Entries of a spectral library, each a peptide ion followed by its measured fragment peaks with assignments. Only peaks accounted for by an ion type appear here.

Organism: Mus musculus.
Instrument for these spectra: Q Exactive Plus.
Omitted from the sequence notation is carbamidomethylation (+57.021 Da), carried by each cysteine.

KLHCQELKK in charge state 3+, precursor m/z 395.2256
(84.081 100%) = immonium K-NH3
(129.102 88%) = y1-H2O
(147.113 21%) = y1
(389.549 21%) = prec-NH3^3
(110.071 17%) = immonium H
(130.086 15%) = y1-NH3
(528.287 15%) = y8^2
(471.745 14%) = y7^2
(86.097 10%) = immonium L/I
(805.422 7%) = y6
(133.043 6%) = immonium C(cam)
(519.776 6%) = y8-NH3^2
(242.186 5%) = b2
(270.141 5%) = b4^2
(403.215 5%) = y6^2
(275.208 5%) = y2
(388.292 4%) = y3
(84.045 4%) = immonium E-H2O
(517.335 4%) = y4
(418.138 4%) = internal CQE
(101.108 4%) = a1
(379.246 4%) = b3
(779.355 4%) = b6-NH3
(362.218 3%) = b3-NH3
(519.279 3%) = b8^2
(909.461 3%) = b7
(190.126 3%) = b3^2
(325.658 3%) = b5-NH3^2
(389.226 3%) = prec-H2O^3
(181.613 3%) = b3-NH3^2
(101.071 3%) = immonium Q
(398.692 3%) = b6^2
(257.197 3%) = y2-H2O
(796.380 2%) = b6
(102.055 2%) = immonium E
(361.235 2%) = b3-H2O
(499.331 2%) = y4-H2O
How sure: secure, 99%

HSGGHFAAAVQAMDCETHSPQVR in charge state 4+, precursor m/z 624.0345
(383.174 100%) = b8^2
(347.655 88%) = b7^2
(476.199 68%) = b5
(418.693 65%) = b9^2
(312.137 61%) = b6^2
(586.330 55%) = y5
(499.298 55%) = y4
(175.119 46%) = y1
(771.327 37%) = y13-NH3^2
(715.805 34%) = y12^2
(723.390 33%) = y6
(238.603 32%) = b5^2
(824.437 28%) = y7
(1228.535 22%) = y10
(836.378 22%) = b9
(779.839 18%) = y13^2
(1359.579 17%) = y11
(1430.613 15%) = y12
(557.254 15%) = y9^2
(1113.513 15%) = y9
(829.369 14%) = y14^2
(780.329 14%) = y13^2 isotope
(228.134 14%) = internal VQ
(935.450 14%) = b10
(448.205 12%) = a5
(477.194 12%) = b5 isotope
(468.228 12%) = b10^2
(864.895 12%) = y15^2
(290.146 12%) = internal FAA
(339.141 12%) = b4
(953.478 11%) = y8
(171.113 11%) = internal AV
How sure: secure, 99%

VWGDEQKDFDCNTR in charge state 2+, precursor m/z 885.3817
(1484.604 100%) = y12
(835.843 87%) = y13^2
(927.358 84%) = y7
(742.805 71%) = y12^2
(550.239 71%) = y4
(1055.453 64%) = y8
(812.331 59%) = y6
(258.160 45%) = a2
(1183.508 41%) = y9
(286.154 40%) = b2
(175.118 28%) = y1
(665.264 28%) = y5
(1312.550 26%) = y10
(159.091 22%) = immonium W
(876.863 18%) = prec-NH3^2
(1220.512 16%) = b10
(958.425 15%) = b8
(1467.578 15%) = y12-NH3
(647.772 14%) = y10-H2O^2
(458.200 14%) = b4
(656.778 12%) = y10^2
(1427.581 11%) = y11
(1466.600 11%) = y12-H2O
(359.133 11%) = internal WGD
(714.294 11%) = y11^2
(276.165 10%) = y2
(1166.483 10%) = y9-NH3
(587.243 9%) = b5
(390.208 9%) = y3
(488.175 8%) = internal WGDE
(302.097 8%) = internal GDE
(258.107 8%) = internal EQ
(583.749 8%) = y9-NH3^2
(528.231 7%) = y8^2
(734.290 7%) = y12-NH3^2
How sure: secure, 99%

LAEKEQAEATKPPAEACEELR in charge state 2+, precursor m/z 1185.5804
(1171.537 100%) = y10
(1199.621 36%) = b11
(1071.527 15%) = b10
(1400.679 13%) = y12
(1471.711 12%) = y13
(1299.630 12%) = y11
(970.481 11%) = b9
(899.442 11%) = b8
(770.403 9%) = b7
(1600.760 9%) = y14
(1671.795 8%) = y15
(1176.579 7%) = prec-H2O^2
(777.352 7%) = y6
(571.306 6%) = b5
(699.363 6%) = b6
(1074.484 6%) = y9
(175.118 5%) = y1
(288.202 5%) = y2
(1799.856 4%) = y16
(1028.997 4%) = y18^2
(1154.511 4%) = y10-NH3
(1181.610 3%) = b11-H2O
(553.299 3%) = b5-H2O
(1053.521 3%) = b10-H2O
(240.134 3%) = internal EK-H2O
(442.265 3%) = b4
(1593.804 3%) = b15
(258.143 2%) = internal EK
(1153.531 2%) = y10-H2O
(881.432 2%) = b8-H2O
(1296.681 2%) = b12
(417.246 2%) = y3
(314.170 2%) = b3
(2082.948 2%) = b19
(1093.518 2%) = y19^2
(964.950 2%) = y17^2
(2196.023 2%) = b20
How sure: secure, 99%